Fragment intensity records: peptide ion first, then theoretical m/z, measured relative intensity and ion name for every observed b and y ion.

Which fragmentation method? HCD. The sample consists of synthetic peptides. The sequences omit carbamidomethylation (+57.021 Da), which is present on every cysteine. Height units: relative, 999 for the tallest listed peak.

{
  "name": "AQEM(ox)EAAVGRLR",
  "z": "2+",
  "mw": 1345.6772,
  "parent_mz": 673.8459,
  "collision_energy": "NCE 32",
  "data": [[175.119, 761, "y1"], [200.103, 999, "b2"], [288.203, 121, "y2"], [329.146, 218, "b3"], [371.738, 549, "y7^2+"], [436.259, 116, "y8^2+"], [501.326, 268, "y4"], [509.777, 384, "y9^2+"], [574.298, 291, "y10^2+"], [600.394, 200, "y5"], [671.431, 252, "y6"], [742.468, 390, "y7"], [871.511, 146, "y8"]]
}

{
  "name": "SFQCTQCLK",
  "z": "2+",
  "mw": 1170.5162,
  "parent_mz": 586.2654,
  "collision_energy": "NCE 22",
  "data": [[147.113, 192, "y1"], [235.108, 358, "b2"], [363.166, 250, "b3"], [420.228, 178, "y3"], [469.215, 999, "y7^2+"], [523.197, 141, "b4"], [542.749, 124, "y8^2+"], [548.286, 139, "y4"], [649.334, 447, "y5"], [809.364, 794, "y6"], [937.423, 587, "y7"], [1025.418, 100, "b8"]]
}

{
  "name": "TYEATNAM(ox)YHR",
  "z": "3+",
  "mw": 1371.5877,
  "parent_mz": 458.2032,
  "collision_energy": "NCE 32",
  "data": [[175.119, 999, "y1"], [238.124, 649, "y3^2+"], [265.118, 843, "b2"], [312.178, 550, "y2"], [347.160, 110, "y5^2+"], [404.182, 340, "y6^2+"], [454.706, 520, "y7^2+"], [475.241, 767, "y3"], [490.224, 581, "y8^2+"], [554.746, 370, "y9^2+"], [622.277, 449, "y4"], [693.314, 598, "y5"], [807.357, 482, "y6"], [908.404, 325, "y7"], [979.441, 183, "y8"]]
}

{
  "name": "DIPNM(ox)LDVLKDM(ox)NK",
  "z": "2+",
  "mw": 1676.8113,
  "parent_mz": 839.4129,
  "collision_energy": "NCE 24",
  "data": [[147.113, 4, "y1"], [229.118, 6, "b2"], [408.191, 22, "y3"], [523.218, 23, "y4"], [587.249, 20, "b5"], [651.313, 24, "y5"], [725.357, 999, "y12^2+"], [764.397, 21, "y6"], [781.899, 91, "y13^2+"], [815.360, 6, "b7"], [863.466, 29, "y7"], [914.429, 8, "b8"], [978.492, 23, "y8"], [1027.513, 8, "b9"], [1449.708, 8, "y12"]]
}

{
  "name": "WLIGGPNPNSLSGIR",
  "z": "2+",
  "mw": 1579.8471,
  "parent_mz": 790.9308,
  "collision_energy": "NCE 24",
  "data": [[175.119, 63, "y1"], [288.203, 11, "y2"], [300.171, 619, "b2"], [345.224, 46, "y3"], [413.255, 144, "b3"], [432.257, 80, "y4"], [470.276, 62, "b4"], [527.298, 83, "b5"], [527.786, 72, "y10^2+"], [545.341, 23, "y5"], [556.296, 107, "y11^2+"], [584.807, 145, "y12^2+"], [624.350, 10, "b6"], [632.373, 37, "y6"], [641.349, 999, "y13^2+"], [697.891, 98, "y14^2+"], [738.393, 85, "b7"], [746.416, 19, "y7"], [835.446, 5, "b8"], [843.468, 312, "y8"], [949.489, 12, "b9"], [957.511, 23, "y9"], [1036.521, 7, "b10"], [1054.564, 348, "y10"], [1111.585, 235, "y11"], [1149.605, 23, "b11"], [1168.607, 686, "y12"], [1236.637, 10, "b12"], [1281.691, 292, "y13"], [1394.775, 13, "y14"], [1406.743, 19, "b14"]]
}

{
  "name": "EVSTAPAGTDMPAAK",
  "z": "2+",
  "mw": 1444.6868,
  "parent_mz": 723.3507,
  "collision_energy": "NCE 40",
  "data": [[147.113, 125, "y1"], [218.150, 297, "y2"], [229.118, 235, "b2"], [289.187, 119, "y3"], [386.240, 999, "y4"], [479.737, 34, "y10^2+"], [517.280, 253, "y5"], [632.307, 51, "y6"], [733.355, 29, "y7"], [790.376, 186, "y8"], [861.413, 162, "y9"], [958.466, 280, "y10"], [1029.503, 35, "y11"]]
}

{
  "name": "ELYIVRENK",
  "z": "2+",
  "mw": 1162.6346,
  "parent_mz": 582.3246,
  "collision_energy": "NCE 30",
  "data": [[147.113, 114, "y1"], [243.134, 500, "b2"], [261.156, 170, "y2"], [379.730, 87, "y6^2+"], [390.198, 20, "y3"], [406.197, 208, "b3"], [452.250, 8, "b7^2+"], [461.261, 610, "y7^2+"], [517.803, 203, "y8^2+"], [519.281, 32, "b4"], [546.299, 271, "y4"], [618.350, 6, "b5"], [645.368, 724, "y5"], [758.452, 671, "y6"], [774.451, 36, "b6"], [903.493, 137, "b7"], [921.515, 999, "y7"], [1017.536, 112, "b8"], [1034.599, 26, "y8"]]
}

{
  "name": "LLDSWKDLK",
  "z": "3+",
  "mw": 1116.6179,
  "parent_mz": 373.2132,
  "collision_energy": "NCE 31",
  "data": [[147.113, 613, "y1"], [227.175, 64, "b2"], [260.197, 999, "y2"], [342.202, 19, "b3"], [345.203, 39, "y5^2+"], [375.224, 286, "y3"], [388.719, 149, "y6^2+"], [446.232, 120, "y7^2+"], [502.774, 53, "y8^2+"], [503.319, 331, "y4"], [689.398, 203, "y5"], [776.430, 327, "y6"], [858.436, 18, "b7"], [891.457, 340, "y7"]]
}

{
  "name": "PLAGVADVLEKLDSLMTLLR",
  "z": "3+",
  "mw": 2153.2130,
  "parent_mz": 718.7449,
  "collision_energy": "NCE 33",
  "data": [[175.119, 322, "y1"], [211.144, 799, "b2"], [282.181, 256, "b3"], [339.203, 80, "b4"], [438.271, 81, "b5"], [502.335, 72, "y4"], [624.335, 81, "b7"], [633.375, 282, "y5"], [746.459, 92, "y6"], [765.950, 105, "y13^2+"], [823.463, 71, "y14^2+"], [833.491, 390, "y7"], [836.488, 62, "b9"], [858.982, 258, "y15^2+"], [937.027, 300, "y17^2+"], [948.518, 551, "y8"], [972.545, 999, "y18^2+"], [1029.087, 270, "y19^2+"], [1061.602, 496, "y9"], [1189.697, 350, "y10"], [1318.740, 250, "y11"], [1431.824, 203, "y12"]]
}